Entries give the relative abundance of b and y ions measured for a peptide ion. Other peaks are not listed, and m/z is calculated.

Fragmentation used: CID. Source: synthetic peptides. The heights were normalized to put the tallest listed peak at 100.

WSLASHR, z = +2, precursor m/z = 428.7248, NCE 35
175.1190; 9 y1,
274.1186; 30 b2,
292.1692; 15 y5²⁺,
312.1779; 8 y2,
335.6852; 10 y6²⁺,
387.2027; 7 b3,
399.2099; 47 y3,
458.2398; 7 b4,
470.2470; 67 y4,
545.2719; 1 b5,
583.3311; 100 y5,
670.3631; 37 y6,
682.3307; 4 b6

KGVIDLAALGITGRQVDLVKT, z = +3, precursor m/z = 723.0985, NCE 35
248.1605; 5 y2,
257.1552; 1 b5²⁺,
285.1921; 1 b3,
288.1736; 1 y5²⁺,
347.2289; 1 y3,
349.2158; 1 b7²⁺,
398.2762; 2 b4,
441.2764; 1 b9²⁺,
460.3130; 8 y4,
469.7871; 1 b10²⁺,
479.7876; 1 y8²⁺,
508.2984; 1 y9²⁺,
513.3031; 4 b5,
526.3292; 2 b11²⁺,
575.3399; 3 y5,
576.8530; 4 b12²⁺,
605.3637; 3 b13²⁺,
626.3872; 3 b6,
674.4083; 4 y6,
683.4142; 10 b14²⁺,
697.4243; 4 b7,
700.4170; 6 y13²⁺,
735.9355; 2 y14²⁺,
747.4435; 3 b15²⁺,
768.4614; 4 b8,
771.4541; 5 y15²⁺,
796.9778; 9 b16²⁺,
802.4669; 2 y7,
827.9962; 9 y16²⁺,
854.4912; 56 b17²⁺,
881.5455; 5 b9,
885.5096; 9 y17²⁺,
911.0333; 45 b18²⁺,
938.5670; 5 b10,
942.0516; 6 y18²⁺,
958.5680; 1 y8,
960.5675; 100 b19²⁺,
991.5859; 4 y19²⁺,
1015.5895; 2 y9,
1020.0966; 34 y20²⁺,
1024.6150; 3 b20²⁺,
1051.6510; 2 b11,
1116.6372; 1 y10,
1152.6987; 1 b12,
1209.7201; 1 b13,
1229.7212; 1 y11,
1286.7427; 1 y12,
1365.8213; 1 b14,
1399.8268; 1 y13,
1541.9010; 1 y15,
1821.0592; 1 b18

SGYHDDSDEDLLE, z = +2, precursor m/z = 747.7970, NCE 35
261.1445; 10 y2,
308.1241; 1 b3,
338.1221; 1 b6²⁺,
374.2286; 1 y3,
439.1516; 1 b8²⁺,
445.1830; 1 b4,
489.2555; 2 y4,
503.6729; 1 b9²⁺,
560.2100; 1 b5,
561.1863; 6 b10²⁺,
617.7284; 80 b11²⁺,
674.2704; 100 b12²⁺,
675.2369; 28 b6,
675.7703; 3 y11²⁺,
704.2809; 1 y12²⁺,
733.3250; 2 y6,
762.2689; 2 b7,
820.3571; 1 y7,
877.2958; 3 b8,
935.3840; 1 y8,
1006.3384; 7 b9,
1050.4110; 1 y9,
1121.3654; 12 b10,
1187.4698; 1 y10,
1234.4495; 63 b11,
1347.5336; 10 b12,
1350.5332; 1 y11

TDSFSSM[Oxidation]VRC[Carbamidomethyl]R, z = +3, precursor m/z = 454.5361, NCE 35
168.0784; 1 y2²⁺,
175.1190; 1 y1,
217.0819; 27 b2,
246.1290; 1 y3²⁺,
304.1139; 4 b3,
335.1496; 1 y2,
369.1809; 1 y5²⁺,
412.6969; 13 y6²⁺,
451.1823; 1 b4,
456.2129; 7 y7²⁺,
491.2507; 1 y3,
529.7471; 25 y8²⁺,
538.2144; 1 b5,
573.2631; 100 y9²⁺,
590.3192; 1 y4,
625.2464; 1 b6,
630.7766; 8 y10²⁺,
737.3546; 4 y5,
772.2818; 1 b7,
871.3502; 1 b8